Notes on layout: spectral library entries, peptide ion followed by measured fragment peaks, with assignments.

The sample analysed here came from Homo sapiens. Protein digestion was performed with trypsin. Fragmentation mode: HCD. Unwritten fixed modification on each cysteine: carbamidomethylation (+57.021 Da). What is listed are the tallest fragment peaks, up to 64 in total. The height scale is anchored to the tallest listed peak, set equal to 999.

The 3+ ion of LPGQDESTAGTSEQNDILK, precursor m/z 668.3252
[147.11, 242] y1
[171.08, 54]
[175.12, 240]
[183.11, 57]
[185.17, 177]
[189.09, 54]
[197.13, 71]
[201.12, 145]
[213.16, 128]
[214.16, 79]
[217.08, 69]
[229.12, 183]
[244.09, 150]
[249.12, 62]
[260.20, 127] y2
[283.14, 87] PGQ internal
[342.20, 55] DIL internal
[357.18, 442]
[359.03, 81]
[373.28, 60] y3
[389.21, 66]
[396.68, 88]
[398.17, 137] PGQD internal
[431.72, 68]
[511.25, 74] b5
[518.26, 110]
[527.21, 87] PGQDE internal
[529.79, 144]
[543.78, 82] y10-18^2
[544.76, 125]
[602.35, 158] y5
[624.25, 56]
[624.63, 58]
[640.29, 63] b6
[647.30, 179]
[697.27, 57]
[709.32, 70] b7-18
[713.38, 104] y6-17
[730.41, 250] y6
[778.34, 199]
[780.34, 86]
[792.35, 63]
[810.36, 209] b8-18
[828.38, 114] b8
[841.45, 56] y7-18
[859.46, 197] y7
[862.44, 54]
[863.43, 68]
[865.37, 999]
[895.37, 151]
[899.41, 79] b9
[928.45, 54]
[946.49, 264] y8
[956.43, 84] b10
[978.46, 337]
[994.44, 95]
[1058.57, 54]
[1086.54, 107] y10-18
[1089.49, 64]
[1104.56, 113] y10
[1105.54, 57]
[1106.52, 106]
[1123.48, 116]
[1221.54, 134]
Confidence: 0.99